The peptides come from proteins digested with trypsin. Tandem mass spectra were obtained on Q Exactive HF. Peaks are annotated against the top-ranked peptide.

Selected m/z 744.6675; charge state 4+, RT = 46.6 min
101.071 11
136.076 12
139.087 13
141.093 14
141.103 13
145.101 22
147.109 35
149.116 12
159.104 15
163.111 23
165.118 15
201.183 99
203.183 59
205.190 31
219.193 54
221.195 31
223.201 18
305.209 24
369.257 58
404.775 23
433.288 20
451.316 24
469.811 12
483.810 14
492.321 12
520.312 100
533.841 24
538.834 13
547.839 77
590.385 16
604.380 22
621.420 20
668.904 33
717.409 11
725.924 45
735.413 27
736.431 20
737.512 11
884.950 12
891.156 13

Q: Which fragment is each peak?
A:
y(1): 451.316
y(3): 621.420
y(6)^2: 520.312
y(12)^2: 884.950
b(1): 737.512
b(1)^2: 369.257
b(2)^2: 404.775
b(3)^2: 433.288
b(4)^2: 483.810
b(5)^2: 547.839
b(6)^2: 604.380
b(7)^2: 668.904
b(8)^2: 725.924
b(5)-H2O^2: 538.834
b(8)-NH3^2: 717.409
immonium Q: 101.071
tag ion: 305.209

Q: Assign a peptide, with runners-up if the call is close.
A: [+304.2054]-K[+304.2054]AGTQIENIEEDFRDGLK[+304.2054]
Certainty: confident, 99%

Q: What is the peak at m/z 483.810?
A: Peak m/z 483.810 -> b(4)^2: the first 4 residues (KAGT), charge 2+.

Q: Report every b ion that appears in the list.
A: b1, b2, b3, b4, b5, b6, b7 and b8.

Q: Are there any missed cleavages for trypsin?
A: 2, C-terminal to K1 and R14.